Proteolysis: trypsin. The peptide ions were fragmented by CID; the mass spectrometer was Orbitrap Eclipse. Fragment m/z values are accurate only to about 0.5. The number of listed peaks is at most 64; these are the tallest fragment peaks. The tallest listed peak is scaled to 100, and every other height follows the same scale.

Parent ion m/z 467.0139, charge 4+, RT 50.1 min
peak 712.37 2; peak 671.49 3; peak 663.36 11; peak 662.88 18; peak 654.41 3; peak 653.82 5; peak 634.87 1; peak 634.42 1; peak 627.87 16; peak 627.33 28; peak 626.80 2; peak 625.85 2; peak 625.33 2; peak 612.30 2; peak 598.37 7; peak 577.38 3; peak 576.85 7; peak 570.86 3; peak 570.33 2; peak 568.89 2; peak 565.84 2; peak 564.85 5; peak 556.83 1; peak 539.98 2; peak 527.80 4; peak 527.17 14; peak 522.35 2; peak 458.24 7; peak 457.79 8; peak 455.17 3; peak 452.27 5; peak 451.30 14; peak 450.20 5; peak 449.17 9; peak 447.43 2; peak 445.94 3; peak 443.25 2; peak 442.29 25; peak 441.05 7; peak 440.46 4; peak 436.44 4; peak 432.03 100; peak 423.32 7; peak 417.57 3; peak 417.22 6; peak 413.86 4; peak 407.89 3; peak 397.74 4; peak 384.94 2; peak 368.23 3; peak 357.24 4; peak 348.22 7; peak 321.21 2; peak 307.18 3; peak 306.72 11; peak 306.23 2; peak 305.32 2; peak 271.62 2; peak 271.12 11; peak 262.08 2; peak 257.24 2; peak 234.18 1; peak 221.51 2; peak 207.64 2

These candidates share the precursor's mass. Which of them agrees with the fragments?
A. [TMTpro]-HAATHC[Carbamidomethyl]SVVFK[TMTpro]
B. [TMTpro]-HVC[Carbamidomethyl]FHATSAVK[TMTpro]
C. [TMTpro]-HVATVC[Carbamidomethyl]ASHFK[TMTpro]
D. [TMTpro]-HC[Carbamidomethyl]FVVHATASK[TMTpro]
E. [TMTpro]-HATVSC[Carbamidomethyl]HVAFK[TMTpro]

Option: C; peptide: [TMTpro]-HVATVC[Carbamidomethyl]ASHFK[TMTpro]. Matched ions (b and y): 10 for A, 7 for B, 20 for C, 7 for D and 14 for E.

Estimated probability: 99%
Labelled peaks: 271.12 b2²⁺; 306.72 b3²⁺; 442.29 b1; 443.25 b1 iso1; 451.30 y1; 452.27 y1 iso1; 527.17 y6²⁺; 576.85 y7²⁺; 598.37 y2; 612.30 b3; 627.33 y8²⁺; 662.88 y9²⁺